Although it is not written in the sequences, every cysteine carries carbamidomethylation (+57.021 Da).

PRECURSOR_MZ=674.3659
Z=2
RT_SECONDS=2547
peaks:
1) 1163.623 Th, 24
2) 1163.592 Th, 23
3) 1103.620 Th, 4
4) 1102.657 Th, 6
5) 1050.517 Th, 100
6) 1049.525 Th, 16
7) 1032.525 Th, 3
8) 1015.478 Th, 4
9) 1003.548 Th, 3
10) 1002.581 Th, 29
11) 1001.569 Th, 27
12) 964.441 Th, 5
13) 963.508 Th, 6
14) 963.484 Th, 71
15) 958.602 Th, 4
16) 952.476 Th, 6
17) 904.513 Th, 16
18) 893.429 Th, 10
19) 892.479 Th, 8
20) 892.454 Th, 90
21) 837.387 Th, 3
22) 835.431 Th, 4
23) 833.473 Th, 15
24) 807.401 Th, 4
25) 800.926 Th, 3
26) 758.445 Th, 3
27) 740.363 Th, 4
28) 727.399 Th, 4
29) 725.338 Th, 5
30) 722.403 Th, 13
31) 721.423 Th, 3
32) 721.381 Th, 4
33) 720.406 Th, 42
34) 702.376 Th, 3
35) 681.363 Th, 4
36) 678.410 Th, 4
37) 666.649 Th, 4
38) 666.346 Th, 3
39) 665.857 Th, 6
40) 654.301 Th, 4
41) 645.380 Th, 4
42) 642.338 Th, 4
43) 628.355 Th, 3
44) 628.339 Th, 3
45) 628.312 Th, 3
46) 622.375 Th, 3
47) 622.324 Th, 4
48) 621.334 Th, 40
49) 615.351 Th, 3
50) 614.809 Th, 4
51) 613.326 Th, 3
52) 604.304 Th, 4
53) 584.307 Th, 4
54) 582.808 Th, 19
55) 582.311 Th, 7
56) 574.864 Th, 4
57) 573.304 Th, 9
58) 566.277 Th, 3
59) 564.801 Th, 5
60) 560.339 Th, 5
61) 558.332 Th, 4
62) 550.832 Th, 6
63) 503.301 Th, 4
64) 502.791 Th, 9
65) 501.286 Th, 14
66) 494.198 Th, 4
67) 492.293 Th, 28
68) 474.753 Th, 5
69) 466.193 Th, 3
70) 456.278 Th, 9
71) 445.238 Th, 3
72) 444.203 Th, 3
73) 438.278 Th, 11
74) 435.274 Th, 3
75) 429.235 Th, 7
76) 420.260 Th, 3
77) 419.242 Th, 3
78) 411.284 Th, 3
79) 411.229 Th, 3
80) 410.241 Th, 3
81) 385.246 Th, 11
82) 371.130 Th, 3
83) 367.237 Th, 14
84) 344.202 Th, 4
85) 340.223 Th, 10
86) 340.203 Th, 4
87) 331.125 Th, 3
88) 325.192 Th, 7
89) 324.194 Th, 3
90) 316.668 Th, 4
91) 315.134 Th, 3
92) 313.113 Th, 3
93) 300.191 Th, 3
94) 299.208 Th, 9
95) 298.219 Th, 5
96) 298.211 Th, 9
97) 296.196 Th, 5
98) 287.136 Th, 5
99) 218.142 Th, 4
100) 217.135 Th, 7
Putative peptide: ALLSAGDVEGFLR [99%]
Modified residues: none
Theoretical neutral mass: 1346.7194 Da
Error: -1.6 ppm
Backbone bonds with an ion: 9 of 12
Protein's organism: Caulobacter vibrioides
Neutral mass: 1346.717 Da
Identified fragments:
- b3, 298.21
- SAGD internal, 331.13
- b4-18, 367.24
- b4, 385.25
- y3, 435.27
- b5-18, 438.28
- b5, 456.28
- y4, 492.29
- y11-18(2+), 573.30
- y11(2+), 582.31
- y5-17, 604.30
- y5, 621.33
- b7, 628.34
- precursor-17(2+), 665.86
- y6, 720.41
- b8, 727.40
- y7, 835.43
- y8, 892.45
- y9, 963.48
- y10-18, 1032.53
- y10, 1050.52
- y11, 1163.59
Likely interfering peptide: LMVPALYPELAK, 2+, precursor 672.88. Ions: b3 344.20, y7 833.47, y8 904.51, y9 1001.57

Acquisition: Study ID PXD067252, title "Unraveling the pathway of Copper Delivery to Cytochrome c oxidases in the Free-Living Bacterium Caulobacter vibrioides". Organism: Caulobacter vibrioides NA1000. Conditions of this sample: strain: NA1000; material: whole cells. Enzyme: trypsin. What were the spectra measured on? timsTOF Pro.